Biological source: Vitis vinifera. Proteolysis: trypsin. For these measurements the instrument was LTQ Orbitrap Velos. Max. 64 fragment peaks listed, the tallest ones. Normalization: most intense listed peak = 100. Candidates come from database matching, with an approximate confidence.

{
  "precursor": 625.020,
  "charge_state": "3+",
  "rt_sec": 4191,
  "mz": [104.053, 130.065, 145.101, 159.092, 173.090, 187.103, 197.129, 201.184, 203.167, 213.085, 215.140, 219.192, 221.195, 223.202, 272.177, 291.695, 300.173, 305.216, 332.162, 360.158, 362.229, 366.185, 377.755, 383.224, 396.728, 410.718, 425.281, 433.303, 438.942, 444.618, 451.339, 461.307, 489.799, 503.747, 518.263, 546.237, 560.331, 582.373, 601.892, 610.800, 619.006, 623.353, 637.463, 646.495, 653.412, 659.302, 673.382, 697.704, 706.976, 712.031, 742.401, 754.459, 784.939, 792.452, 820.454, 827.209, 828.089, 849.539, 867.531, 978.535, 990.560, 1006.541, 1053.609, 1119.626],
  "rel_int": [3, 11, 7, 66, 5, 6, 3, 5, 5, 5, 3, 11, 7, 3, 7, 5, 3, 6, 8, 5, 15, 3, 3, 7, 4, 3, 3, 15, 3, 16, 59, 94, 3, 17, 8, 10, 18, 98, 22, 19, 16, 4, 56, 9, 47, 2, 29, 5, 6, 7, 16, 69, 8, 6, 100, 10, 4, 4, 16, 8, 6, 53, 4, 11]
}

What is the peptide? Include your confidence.
[iTRAQ8plex]-GVPDFWLTAMK[iTRAQ8plex] (0.99)

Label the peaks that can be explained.
104.05 is immonium M, 145.10 is internal-TA-CO, 159.09 is immonium W, 173.09 is internal-TA, 197.13 is internal-VP, 215.14 is internal-LT, 272.18 is internal-WL-CO, 291.70 is y2^2, 300.17 is internal-WL, 305.22 is whole tag, 360.16 is internal-PDF, 362.23 is b1, 425.28 is y5-H2O^2, 433.30 is a2, 451.34 is y1, 461.31 is b2, 546.24 is internal-PDFW, 582.37 is y2, 619.01 is precursor-H2O^3, 653.41 is y3, 673.38 is b4, 754.46 is y4, 820.45 is b5, 849.54 is y5-H2O, 867.53 is y5, 978.54 is a6, 1006.54 is b6, 1053.61 is y6, 1119.63 is b7

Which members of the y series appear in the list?
y1, y2, y3, y4, y5 and y6.